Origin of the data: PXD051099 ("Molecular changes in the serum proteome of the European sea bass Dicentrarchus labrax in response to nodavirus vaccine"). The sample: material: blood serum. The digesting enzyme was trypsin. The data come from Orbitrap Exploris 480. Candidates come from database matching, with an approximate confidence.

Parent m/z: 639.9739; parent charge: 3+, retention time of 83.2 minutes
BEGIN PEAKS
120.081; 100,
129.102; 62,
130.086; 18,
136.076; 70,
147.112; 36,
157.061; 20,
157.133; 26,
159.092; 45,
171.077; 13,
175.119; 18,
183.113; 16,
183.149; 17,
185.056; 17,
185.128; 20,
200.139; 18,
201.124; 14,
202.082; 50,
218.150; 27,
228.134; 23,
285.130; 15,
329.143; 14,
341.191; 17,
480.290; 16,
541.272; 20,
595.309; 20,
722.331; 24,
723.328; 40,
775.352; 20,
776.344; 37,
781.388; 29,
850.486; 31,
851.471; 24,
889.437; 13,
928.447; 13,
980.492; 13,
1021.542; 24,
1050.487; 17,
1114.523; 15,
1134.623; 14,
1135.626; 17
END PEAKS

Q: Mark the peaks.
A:
147.112: y(1)
218.150: y(2)
595.309: y(5)
781.388: y(6)
928.447: y(7)
1114.523: y(9)
202.082: b(2)
129.102: y(1)-H2O
130.086: y(1)-NH3
200.139: y(2)-H2O
201.124: y(2)-NH3
185.056: b(2)-NH3
228.134: internal NL
120.081: F immonium
136.076: Y immonium
159.092: W immonium

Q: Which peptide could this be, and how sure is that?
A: SNLDM(+15.99)VKDAFWDYVAK
Est. probability: 0.99

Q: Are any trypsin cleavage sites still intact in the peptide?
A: n = 1; after K7.